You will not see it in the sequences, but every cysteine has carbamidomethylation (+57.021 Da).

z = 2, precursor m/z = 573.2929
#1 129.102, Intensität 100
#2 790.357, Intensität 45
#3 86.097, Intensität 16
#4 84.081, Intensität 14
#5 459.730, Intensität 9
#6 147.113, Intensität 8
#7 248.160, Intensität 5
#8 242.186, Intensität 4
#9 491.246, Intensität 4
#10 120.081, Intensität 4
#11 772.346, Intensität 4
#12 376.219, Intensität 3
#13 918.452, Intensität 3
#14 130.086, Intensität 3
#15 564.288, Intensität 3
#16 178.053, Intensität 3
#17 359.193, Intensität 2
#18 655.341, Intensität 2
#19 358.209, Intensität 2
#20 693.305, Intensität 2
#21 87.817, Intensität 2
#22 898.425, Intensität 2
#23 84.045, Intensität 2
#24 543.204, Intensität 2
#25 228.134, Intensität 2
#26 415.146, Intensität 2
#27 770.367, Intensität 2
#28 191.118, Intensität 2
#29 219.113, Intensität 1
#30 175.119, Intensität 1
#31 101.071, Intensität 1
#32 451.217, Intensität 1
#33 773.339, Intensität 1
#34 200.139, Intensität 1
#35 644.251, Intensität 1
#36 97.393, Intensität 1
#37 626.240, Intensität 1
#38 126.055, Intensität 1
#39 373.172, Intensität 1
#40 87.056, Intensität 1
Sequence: GGIKPSDDQTK (confidence 0.99)
Error: -1.0 ppm; Matched intensity: 93%; Backbone bonds with an ion: 7 of 10; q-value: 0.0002; Species: Porites lobata; Order not fixed by the main ion series: G1-I3, S6-D7
Peaks accounted for:
m/z 84.045: immonium Q-NH3
m/z 84.081: immonium K-NH3
m/z 86.097: immonium L/I
m/z 87.056: a2
m/z 101.071: immonium Q
m/z 129.102: y1-H2O
m/z 130.086: y1-NH3
m/z 147.113: y1
m/z 200.139: a3
m/z 228.134: b3
m/z 242.186: IK internal
m/z 248.160: y2
m/z 358.209: y3-H2O
m/z 359.193: y3-NH3
m/z 376.219: y3
m/z 415.146: PSDD internal
m/z 451.217: y8-NH3++
m/z 459.730: y8++
m/z 491.246: y4
m/z 543.204: PSDDQ internal
m/z 564.288: parent-H2O++
m/z 644.251: PSDDQT internal
m/z 655.341: b7
m/z 693.305: y6
m/z 770.367: b8
m/z 772.346: y7-H2O
m/z 790.357: y7
m/z 898.425: b9
m/z 918.452: y8

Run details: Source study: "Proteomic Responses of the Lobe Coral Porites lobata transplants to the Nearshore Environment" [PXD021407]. Sample organism: Porites lobata. The protease here was trypsin. The mass spectrometer used was Q Exactive, with HCD as the fragmentation method.